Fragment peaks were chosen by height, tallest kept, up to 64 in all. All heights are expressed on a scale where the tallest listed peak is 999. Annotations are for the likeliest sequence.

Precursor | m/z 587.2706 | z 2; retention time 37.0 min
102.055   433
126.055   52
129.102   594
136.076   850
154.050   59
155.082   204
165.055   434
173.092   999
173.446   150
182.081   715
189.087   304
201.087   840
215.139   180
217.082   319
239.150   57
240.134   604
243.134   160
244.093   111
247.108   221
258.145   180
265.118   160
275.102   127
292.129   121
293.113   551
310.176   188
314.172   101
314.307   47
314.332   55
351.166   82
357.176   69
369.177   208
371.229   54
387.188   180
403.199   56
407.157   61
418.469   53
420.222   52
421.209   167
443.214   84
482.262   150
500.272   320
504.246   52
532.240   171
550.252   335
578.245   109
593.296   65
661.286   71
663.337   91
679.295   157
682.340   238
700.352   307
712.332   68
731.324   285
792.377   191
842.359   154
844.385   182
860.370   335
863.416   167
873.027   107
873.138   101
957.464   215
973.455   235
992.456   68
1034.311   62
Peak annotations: 102.055: immonium E, 136.076: immonium Y, 173.092: a2, 182.081: y1, 201.087: b2, 215.139: internal EI-CO, 240.134: internal EK-H2O, 243.134: internal EI, 258.145: internal EK, 293.113: y2-H2O, 314.172: b3, 369.177: internal EKE-H2O, 371.229: internal IEK, 387.188: internal EKE, 403.199: internal KEY-H2O, 421.209: internal KEY, 443.214: b4, 500.272: internal EIEK, 550.252: internal EKEY, 682.340: b6-H2O, 700.352: b6, 731.324: y5, 842.359: y6-H2O, 860.370: y6, 863.416: b7, 973.455: y7, 992.456: b8
Proposed sequence: AEIEKEYEY (confidence 0.99)
Bonds covered: 6 of 8; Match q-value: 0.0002; Protein's organism: Homo sapiens; Measured neutral mass: 1172.527 Da; Order not shown by the fragments: A1-E2, K5-E6

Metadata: Species: Homo sapiens. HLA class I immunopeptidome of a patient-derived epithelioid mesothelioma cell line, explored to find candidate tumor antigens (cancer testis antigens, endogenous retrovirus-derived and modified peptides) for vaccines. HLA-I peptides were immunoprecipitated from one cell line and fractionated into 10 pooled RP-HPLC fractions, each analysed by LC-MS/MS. No protease step here; the peptides were measured undigested. Note that the instrument was Orbitrap Fusion.